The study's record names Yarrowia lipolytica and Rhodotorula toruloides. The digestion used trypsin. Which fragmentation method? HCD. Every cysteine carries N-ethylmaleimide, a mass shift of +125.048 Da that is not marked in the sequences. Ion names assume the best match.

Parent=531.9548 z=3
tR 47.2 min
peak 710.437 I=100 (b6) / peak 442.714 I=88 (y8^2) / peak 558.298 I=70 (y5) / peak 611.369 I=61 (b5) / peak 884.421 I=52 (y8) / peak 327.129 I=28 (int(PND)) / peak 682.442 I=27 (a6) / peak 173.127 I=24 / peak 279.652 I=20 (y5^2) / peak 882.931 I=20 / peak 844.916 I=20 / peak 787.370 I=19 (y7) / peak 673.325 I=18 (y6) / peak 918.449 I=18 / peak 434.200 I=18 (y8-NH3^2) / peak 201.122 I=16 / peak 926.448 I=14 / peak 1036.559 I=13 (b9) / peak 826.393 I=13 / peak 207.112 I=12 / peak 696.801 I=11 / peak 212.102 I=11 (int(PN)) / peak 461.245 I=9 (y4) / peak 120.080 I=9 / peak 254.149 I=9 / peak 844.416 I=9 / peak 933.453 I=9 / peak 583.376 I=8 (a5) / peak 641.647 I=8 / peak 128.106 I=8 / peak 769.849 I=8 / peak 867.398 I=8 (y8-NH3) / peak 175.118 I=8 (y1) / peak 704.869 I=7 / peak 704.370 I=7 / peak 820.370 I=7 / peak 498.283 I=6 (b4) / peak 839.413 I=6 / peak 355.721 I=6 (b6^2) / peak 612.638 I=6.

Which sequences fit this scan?
  MRPLLVPNDPASQR - firm, 99%

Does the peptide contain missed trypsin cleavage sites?
None were missed.

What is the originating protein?
FGENESH: predicted gene_8.28 protein (FGENESH: predicted gene_8.28, A0A0K3CI63, Rhodotorula toruloides), residues 1820 to 1833; number of other genes with the same peptide: 3.

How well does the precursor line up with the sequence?
The calculated m/z equals 531.9558; accordingly, the error equals -2.0 ppm.

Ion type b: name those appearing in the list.
b4, b5, b6 and b9.